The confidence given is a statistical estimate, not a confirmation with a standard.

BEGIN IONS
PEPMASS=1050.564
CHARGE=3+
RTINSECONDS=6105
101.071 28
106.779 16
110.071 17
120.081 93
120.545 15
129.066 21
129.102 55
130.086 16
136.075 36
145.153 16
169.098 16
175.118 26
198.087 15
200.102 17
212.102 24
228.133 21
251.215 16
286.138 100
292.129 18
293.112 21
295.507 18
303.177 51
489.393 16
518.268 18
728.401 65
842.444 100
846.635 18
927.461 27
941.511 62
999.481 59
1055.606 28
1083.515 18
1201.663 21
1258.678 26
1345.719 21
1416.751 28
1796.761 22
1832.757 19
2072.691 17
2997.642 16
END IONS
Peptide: DGLLPTGLGQQLLEAQVASGFLVNPLTNQR
Confidence: 90%
Modified residues: none
Elemental formula: C139H229N39O44
Calculated monoisotopic mass: 3148.6881 Da
Matched intensity: 58%
Bonds covered: 11 of 29
Protein's organism: Mus musculus
Order not fixed by the main ion series: D1-L3, L4-V17, F21-L22, P25-L26, T27-N28
Assignments: 175.118 is y1 | 303.177 is y2 | 518.268 is y4 | 728.401 is y6 | 842.444 is y7 | 941.511 is y8 | 1201.663 is y10 | 1258.678 is y11 | 1345.719 is y12 | 1416.751 is y13 | 286.138 is b3 | 200.102 is internal-AQ | 212.102 is internal-NP | 228.133 is internal-QV | 292.129 is internal-SGF | 101.071 is Q immonium | 120.081 is F immonium

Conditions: Source species: Mus musculus. Sample conditions: strain: Fh1fl/fl cell line; material: cells; genotype: wild type (Fh1 floxed); time: 48 hours culture; extract: RIME immunoprecipitation, on-bead tryptic digest. The protease here was trypsin. Setup: Q Exactive HF, HCD.